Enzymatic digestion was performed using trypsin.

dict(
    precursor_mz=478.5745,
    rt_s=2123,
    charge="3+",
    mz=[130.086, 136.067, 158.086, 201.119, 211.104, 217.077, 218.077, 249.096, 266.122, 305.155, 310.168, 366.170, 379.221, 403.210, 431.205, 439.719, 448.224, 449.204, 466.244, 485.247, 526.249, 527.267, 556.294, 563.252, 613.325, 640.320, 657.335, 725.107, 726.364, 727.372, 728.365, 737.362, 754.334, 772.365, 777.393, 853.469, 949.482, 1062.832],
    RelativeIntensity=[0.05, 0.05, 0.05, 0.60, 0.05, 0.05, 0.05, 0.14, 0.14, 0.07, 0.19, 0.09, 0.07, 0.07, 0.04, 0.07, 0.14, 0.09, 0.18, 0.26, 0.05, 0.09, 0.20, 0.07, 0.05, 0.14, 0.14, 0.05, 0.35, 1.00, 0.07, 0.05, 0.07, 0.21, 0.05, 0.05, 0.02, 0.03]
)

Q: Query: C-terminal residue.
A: R (arginine).

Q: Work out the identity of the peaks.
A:
- 485.25: y3 +YFR
- 556.29: y4 +A
- 657.34: y5 +T
- 772.37: y6 +D
- 266.12: b2 +QH
- 379.22: b3 +L
- 466.24: b4 +S
- 777.39: b7 +PVD
- 439.72: b8++ +T
- 949.48: b9 +A
- 305.16: y2-NH3
- 640.32: y5-NH3
- 754.33: y6-H2O
- 249.10: b2-NH3
- 448.22: b4-H2O
- 449.20: b4-NH3
- 431.21: b8-NH3++

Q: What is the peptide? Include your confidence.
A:
  QHLSPVDTAYFR: 0.99